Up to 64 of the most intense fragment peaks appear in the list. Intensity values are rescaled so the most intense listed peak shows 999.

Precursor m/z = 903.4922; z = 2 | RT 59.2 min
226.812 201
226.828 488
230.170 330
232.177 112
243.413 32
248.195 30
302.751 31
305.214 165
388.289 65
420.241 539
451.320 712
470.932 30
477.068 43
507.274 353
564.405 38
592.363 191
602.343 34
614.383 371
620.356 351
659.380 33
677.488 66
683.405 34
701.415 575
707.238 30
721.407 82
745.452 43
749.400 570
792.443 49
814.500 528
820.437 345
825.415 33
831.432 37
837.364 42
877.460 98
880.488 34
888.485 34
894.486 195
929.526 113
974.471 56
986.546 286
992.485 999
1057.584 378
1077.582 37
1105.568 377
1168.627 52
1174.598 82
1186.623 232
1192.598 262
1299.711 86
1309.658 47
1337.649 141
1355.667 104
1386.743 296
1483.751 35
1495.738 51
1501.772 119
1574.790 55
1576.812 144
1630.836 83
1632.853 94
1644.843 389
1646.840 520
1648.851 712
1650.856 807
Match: (tmtpro)-DSIEAGDISYK(tmtpro)
Confidence in the match: 99%
Monoisotopic mass: 1804.9704 Da
Cleavages seen: 10 of 10
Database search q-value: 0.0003
Neutral mass: 1804.970 Da
Order not shown by the fragments: none
Fragment assignments: b7 = 992.49 | y1 = 451.32 | y3 = 701.42 | b4 = 749.40 | b1 = 420.24 | y4 = 814.50 | y7 = 1057.58 | b8 = 1105.57 | y2 = 614.38 | b2 = 507.27 | b3 = 620.36 | b5 = 820.44 | y10 = 1386.74 | y6 = 986.55 | b9 = 1192.60 | y8 = 1186.62 | prec-H2O++ = 894.49 | a3 = 592.36 | intact tag = 305.21 | b10-H2O = 1337.65 | y5 = 929.53 | b10 = 1355.67 | b6 = 877.46 | y9 = 1299.71 | b9-H2O = 1174.60 | a4 = 721.41 | b7-H2O = 974.47 | y8-H2O = 1168.63 | a5 = 792.44 | b3-H2O = 602.34 | y3-H2O = 683.41

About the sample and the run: Proteolysis was carried out with trypsin. The data come from Orbitrap Fusion Lumos.